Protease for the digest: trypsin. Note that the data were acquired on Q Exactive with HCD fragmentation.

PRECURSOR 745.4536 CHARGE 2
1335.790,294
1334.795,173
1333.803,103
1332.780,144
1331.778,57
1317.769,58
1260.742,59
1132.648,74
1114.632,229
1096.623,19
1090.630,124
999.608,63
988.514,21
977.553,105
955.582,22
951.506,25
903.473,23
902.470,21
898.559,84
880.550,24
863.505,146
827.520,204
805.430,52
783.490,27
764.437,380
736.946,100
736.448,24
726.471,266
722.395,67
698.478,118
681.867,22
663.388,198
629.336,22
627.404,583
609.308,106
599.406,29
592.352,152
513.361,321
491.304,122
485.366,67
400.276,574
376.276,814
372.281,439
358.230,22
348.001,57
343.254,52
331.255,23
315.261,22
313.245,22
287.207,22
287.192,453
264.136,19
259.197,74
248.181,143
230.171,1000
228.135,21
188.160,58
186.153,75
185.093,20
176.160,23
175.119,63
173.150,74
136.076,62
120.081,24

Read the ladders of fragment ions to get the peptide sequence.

The precursor m/z of 745.4536 at charge 2+ translates to a neutral mass of 1488.893 Da.

The y ions, taken from the C-terminus, build up from water plus a proton (19.018):
y1 376.276: +357.258 = K(+229.16)
y2 491.304: +115.028 = D
y3 592.352: +101.048 = T
y4 663.388: +71.036 = A
y5 764.437: +101.049 = T
y6 863.505: +99.068 = V
y7 977.553: +114.048 = N
y8 1090.630: +113.077 = L/I
How far from the last y ion to MH+? 399.27 = a mass that would fit A + V, or G + L/I, after taking off the terminal +229.16

b series from the N-terminal end, starting value H+ (1.007):
b1 287.192: +286.185 = G with the terminal +229.16
b2 400.276: +113.084 = L/I
b3 513.361: +113.085 = L/I
b4 627.404: +114.043 = N
b5 726.471: +99.067 = V
b6 827.520: +101.049 = T
b7 898.559: +71.039 = A
b8 999.608: +101.049 = T
b9 1114.632: +115.024 = D
MH+ minus water minus the last b ion: 357.26 = K(+229.16)

The match is [+229.1629]-GILNVTATDK[+229.1629] (calculated mass 1488.892 Da). The masses do not tell L from I, so that choice is not read from the ladders.

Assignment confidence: secure, 99%
Peak annotations:
ion	m/z
y1	376.276
y2	491.304
y3	592.352
y4	663.388
y5	764.437
y6	863.505
y7	977.553
y8	1090.630
b1	287.192
b2	400.276
b3	513.361
b4	627.404
b5	726.471
b6	827.520
b7	898.559
b8	999.608
b9	1114.632
b7-H2O	880.550
b9-H2O	1096.623
a1	259.197
a2	372.281
a3	485.366
a4	599.406
a5	698.478
parent-H2O++	736.448
parent-NH3++	736.946
internal-LN	228.135
whole tag	230.171